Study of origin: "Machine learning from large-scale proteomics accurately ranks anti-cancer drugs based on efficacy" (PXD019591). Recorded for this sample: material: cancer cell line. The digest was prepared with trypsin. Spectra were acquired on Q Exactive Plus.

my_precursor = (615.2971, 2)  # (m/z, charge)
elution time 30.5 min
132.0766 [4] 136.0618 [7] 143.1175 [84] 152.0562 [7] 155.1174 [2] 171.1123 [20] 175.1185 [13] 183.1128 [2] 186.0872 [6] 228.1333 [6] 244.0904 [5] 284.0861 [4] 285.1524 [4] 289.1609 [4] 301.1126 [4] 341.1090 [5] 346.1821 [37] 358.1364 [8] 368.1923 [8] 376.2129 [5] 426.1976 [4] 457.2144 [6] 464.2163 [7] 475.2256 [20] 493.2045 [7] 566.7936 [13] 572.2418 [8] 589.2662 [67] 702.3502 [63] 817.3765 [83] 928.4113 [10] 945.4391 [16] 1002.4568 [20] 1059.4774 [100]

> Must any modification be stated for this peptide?
No reportable modification.

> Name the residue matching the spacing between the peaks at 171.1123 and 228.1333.
The step is 57.0210; glycine (G) has residue mass 57.0215 and matches it.

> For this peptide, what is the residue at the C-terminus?
Arginine, symbol R.

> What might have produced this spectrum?
- GIGGQDLNEGNR [99%]

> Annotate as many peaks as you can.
[(143.1175, "a2+"), (171.1123, "b2+"), (175.1185, "y1+"), (186.0872, "int. GQ"), (228.1333, "b3+"), (244.0904, "int. QD"), (285.1524, "b4+"), (289.1609, "y2+"), (301.1126, "int. GQD"), (346.1821, "y3+"), (358.1364, "int. GGQD"), (457.2144, "y4-H2O+"), (464.2163, "y8-H2O++"), (475.2256, "y4+"), (572.2418, "y5-NH3+"), (589.2662, "y5+"), (702.3502, "y6+"), (817.3765, "y7+"), (928.4113, "y8-NH3+"), (945.4391, "y8+"), (1002.4568, "y9+"), (1059.4774, "y10+")]

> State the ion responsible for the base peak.
You are looking at y10+ at m/z 1059.4774, which corresponds to the last 10 residues (GGQDLNEGNR), charge 1+.

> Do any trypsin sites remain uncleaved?
None were missed.

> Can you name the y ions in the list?
y1, y2, y3, y4, y5, y6, y7, y8, y9 and y10.

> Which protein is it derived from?
Plastin-2 (LCP1, P13796), residues 477 to 488.